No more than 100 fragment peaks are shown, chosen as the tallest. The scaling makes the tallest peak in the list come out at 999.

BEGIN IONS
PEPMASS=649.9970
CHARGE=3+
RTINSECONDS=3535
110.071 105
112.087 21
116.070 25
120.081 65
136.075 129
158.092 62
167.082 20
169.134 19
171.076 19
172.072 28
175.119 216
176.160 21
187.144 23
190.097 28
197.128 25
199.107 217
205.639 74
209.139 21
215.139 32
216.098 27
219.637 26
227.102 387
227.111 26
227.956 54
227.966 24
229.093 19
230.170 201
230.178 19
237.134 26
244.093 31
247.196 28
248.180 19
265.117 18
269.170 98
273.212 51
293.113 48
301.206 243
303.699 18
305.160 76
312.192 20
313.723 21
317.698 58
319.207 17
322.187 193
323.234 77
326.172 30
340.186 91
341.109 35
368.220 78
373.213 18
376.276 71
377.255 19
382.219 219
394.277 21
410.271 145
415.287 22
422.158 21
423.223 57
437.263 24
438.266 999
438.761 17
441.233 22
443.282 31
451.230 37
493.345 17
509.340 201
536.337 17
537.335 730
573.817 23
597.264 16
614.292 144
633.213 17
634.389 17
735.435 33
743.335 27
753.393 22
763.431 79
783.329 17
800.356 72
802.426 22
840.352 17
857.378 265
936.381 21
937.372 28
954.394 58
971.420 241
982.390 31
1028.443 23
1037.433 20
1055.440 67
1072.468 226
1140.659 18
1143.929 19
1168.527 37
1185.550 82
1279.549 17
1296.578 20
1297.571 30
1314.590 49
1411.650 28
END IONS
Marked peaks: 438.266 b2, 537.335 b3, 227.102 int PE, 857.378 y7, 301.206 b1, 971.420 y8, 1072.468 y9, 382.219 b5 2+, 199.107 int PE-CO, 175.119 y1, 230.170 tag ion, 509.340 a3, 322.187 y2, 410.271 a2, 614.292 y4, 136.075 Y immonium, 110.071 H immonium, 269.170 b3 2+, 340.186 int PEL, 1185.550 y10, 763.431 b5, 305.160 y2-NH3, 800.356 y6, 1055.440 y9-NH3, 120.081 F immonium, 158.092 y1-NH3, 317.698 b4 2+, 954.394 y8-NH3, 273.212 a1, 1314.590 y11, 293.113 int EY, 1168.527 y10-NH3, 451.230 y3, 735.435 a5, 215.139 int LT, 244.093 int GGE, 1297.571 y11-NH3, 326.172 int VPE, 172.072 int NG, 1411.650 y12, 216.098 int TN, 743.335 y5, 219.637 b2 2+, 237.134 int HV, 197.128 int VP, 187.144 int LT-CO, 441.233 int PELT, 422.158 int EYE, 209.139 int HV-CO, 112.087 R-NH3 immonium, 1296.578 y11-H2O, 229.093 int NGG, 169.134 int VP-CO, 373.213 b5-H2O 2+, 265.117 int EY-CO, 438.761 b6 2+, 634.389 b4, 840.352 y7-NH3, 783.329 y6-NH3, 597.264 y4-NH3
Peptide: [+229.1629]-AHVPELTNGGEYEFR
Estimated confidence: confident, 99%
Calculated monoisotopic mass: 1946.9689 Da
Error: +0.1 ppm
Share of listed intensity explained: 85%
Bond coverage: 14 of 14
Protein match: Bent, isoform F (bt, D1YSG0)
Protein's organism: Drosophila melanogaster
Observed mass: 1946.969 Da
Residues the ladder does not order: none

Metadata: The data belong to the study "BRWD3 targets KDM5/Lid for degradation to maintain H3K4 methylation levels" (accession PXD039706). The sample derives from Drosophila melanogaster. Conditions of this sample: material: embryos; time: 18-24 h after egg laying; extract: anti-HA immunoprecipitation; mixed conditions: BRWD3-HA IP and Oregon-R control IP, 3 replicates each. Digested with trypsin. Fragmentation: HCD; instrument: Orbitrap Fusion.